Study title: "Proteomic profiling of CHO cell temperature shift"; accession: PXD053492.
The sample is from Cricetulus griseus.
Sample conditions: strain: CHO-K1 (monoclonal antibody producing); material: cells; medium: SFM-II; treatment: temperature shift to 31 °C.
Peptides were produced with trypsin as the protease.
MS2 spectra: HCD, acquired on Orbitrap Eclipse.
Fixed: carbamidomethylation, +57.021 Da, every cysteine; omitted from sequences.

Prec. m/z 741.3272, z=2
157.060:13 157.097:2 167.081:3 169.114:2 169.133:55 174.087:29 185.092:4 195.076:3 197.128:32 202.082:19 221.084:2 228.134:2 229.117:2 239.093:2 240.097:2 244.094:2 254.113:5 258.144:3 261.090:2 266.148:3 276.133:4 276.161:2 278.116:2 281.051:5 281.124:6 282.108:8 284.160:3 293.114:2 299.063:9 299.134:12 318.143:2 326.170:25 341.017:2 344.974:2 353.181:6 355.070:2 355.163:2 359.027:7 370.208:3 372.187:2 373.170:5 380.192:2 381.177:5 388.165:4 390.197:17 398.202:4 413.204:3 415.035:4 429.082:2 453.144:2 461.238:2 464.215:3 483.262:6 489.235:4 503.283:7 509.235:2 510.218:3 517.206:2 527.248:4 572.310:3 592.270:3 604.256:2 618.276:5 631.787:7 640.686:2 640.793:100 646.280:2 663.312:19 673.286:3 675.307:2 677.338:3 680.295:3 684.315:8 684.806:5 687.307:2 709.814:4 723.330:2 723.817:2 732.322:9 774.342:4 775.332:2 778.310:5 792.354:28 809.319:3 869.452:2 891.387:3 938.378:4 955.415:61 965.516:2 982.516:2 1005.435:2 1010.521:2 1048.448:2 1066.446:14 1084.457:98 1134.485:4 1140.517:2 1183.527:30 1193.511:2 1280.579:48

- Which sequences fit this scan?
  NSPVEYECINEK
Assignment confidence: almost certain, 99%
Runners-up: none

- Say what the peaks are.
  390.197: y3+ | 503.283: y4+ | 663.312: y5+ | 792.354: y6+ | 955.415: y7+ | 1084.457: y8+ | 1183.527: y9+ | 592.270: y9++ | 1280.579: y10+ | 640.793: y10++ | 684.315: y11++ | 202.082: b2+ | 299.134: b3+ | 398.202: b4+ | 527.248: b5+ | 258.144: y2-H2O+ | 372.187: y3-H2O+ | 373.170: y3-NH3+ | 646.280: y5-NH3+ | 774.342: y6-H2O+ | 775.332: y6-NH3+ | 388.165: y6-NH3++ | 1066.446: y8-H2O+ | 631.787: y10-H2O++ | 675.307: y11-H2O++ | 281.124: b3-H2O+ | 282.108: b3-NH3+ | 380.192: b4-H2O+ | 381.177: b4-NH3+ | 509.235: b5-H2O+ | 510.218: b5-NH3+ | 673.286: b6-NH3+ | 174.087: a2+ | 370.208: a4+ | 732.322: parent-H2O++ | 157.097: int. SP-CO | 167.081: int. SP-H2O | 169.133: int. PV-CO | 185.092: int. SP | 197.128: int. PV | 228.134: int. IN | 229.117: int. VE | 244.094: int. NE | 266.148: int. SPV-H2O | 284.160: int. SPV | 293.114: int. EY | 326.170: int. PVE | 413.204: int. SPVE | 453.144: int. YEC | 489.235: int. PVEY | 517.206: int. ECIN | 618.276: int. PVEYE | 778.310: int. PVEYEC

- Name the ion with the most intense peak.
  m/z: 640.793 | Ion: y10++ | Description: the last 10 residues (PVEYECINEK), charge 2+

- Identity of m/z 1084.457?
  The m/z 1084.457 peak is y8+, meaning the last 8 residues (EYECINEK), charge 1+.

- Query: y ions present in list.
  y3, y4, y5, y6, y7, y8, y9, y10 and y11.

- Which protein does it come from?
  Copine-3 (Cpne3, G3I9G3), residues 242 to 253.